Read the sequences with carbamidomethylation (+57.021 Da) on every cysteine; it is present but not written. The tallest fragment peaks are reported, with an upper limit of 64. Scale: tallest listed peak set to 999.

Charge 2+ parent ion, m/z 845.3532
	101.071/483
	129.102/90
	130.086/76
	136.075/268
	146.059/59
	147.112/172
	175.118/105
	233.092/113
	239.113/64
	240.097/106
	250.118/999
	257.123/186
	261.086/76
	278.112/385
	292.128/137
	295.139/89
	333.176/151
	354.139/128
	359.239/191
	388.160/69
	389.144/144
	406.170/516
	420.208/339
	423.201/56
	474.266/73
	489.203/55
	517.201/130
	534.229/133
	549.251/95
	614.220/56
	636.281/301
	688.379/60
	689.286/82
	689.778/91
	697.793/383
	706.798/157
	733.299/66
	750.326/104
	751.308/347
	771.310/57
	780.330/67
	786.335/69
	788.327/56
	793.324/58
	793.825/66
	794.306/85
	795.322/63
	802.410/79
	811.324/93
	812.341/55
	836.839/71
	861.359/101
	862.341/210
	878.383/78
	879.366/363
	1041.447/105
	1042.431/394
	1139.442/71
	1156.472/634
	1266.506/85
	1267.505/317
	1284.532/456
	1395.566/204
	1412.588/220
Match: NYQQNYQN(deam)SESGEK
Confidence: 0.95
Other candidates: NYQQNYQ(deam)NSESGEK, probability 0.05
Too few site-determining ions to place the modification firmly.
Formula: C69H100N20O30 | Precursor mass error: +0.3 ppm | Bond coverage: 12 of 13 | Source protein: Y-box-binding protein 1 (YBX1, P67809) | Species: Homo sapiens | Precursor neutral mass: 1688.692 Da | Residues whose order the peaks leave open: G12-E13
Fragment matches for the leading candidate:
147.112	y1
333.176	y3
420.208	y4
549.251	y5
636.281	y6
751.308	y7
879.366	y8
1042.431	y9
1156.472	y10
1284.532	y11
1412.588	y12
706.798	y12²⁺
788.327	y13²⁺
278.112	b2
406.170	b3
534.229	b4
129.102	y1-H2O
130.086	y1-NH3
733.299	y7-H2O
861.359	y8-H2O
862.341	y8-NH3
1139.442	y10-NH3
1267.505	y11-NH3
1395.566	y12-NH3
697.793	y12-H2O²⁺
261.086	b2-NH3
388.160	b3-H2O
389.144	b3-NH3
517.201	b4-NH3
793.324	b6-H2O
794.306	b6-NH3
250.118	a2
836.839	prec-NH3²⁺
257.123	internal QQ
292.128	internal YQ
101.071	imm(Q)
136.075	imm(Y)

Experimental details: The sample was sourced from Homo sapiens. Conditions of this sample: material: primary fallopian tube epithelial cells. Proteolysis: trypsin. These are HCD spectra.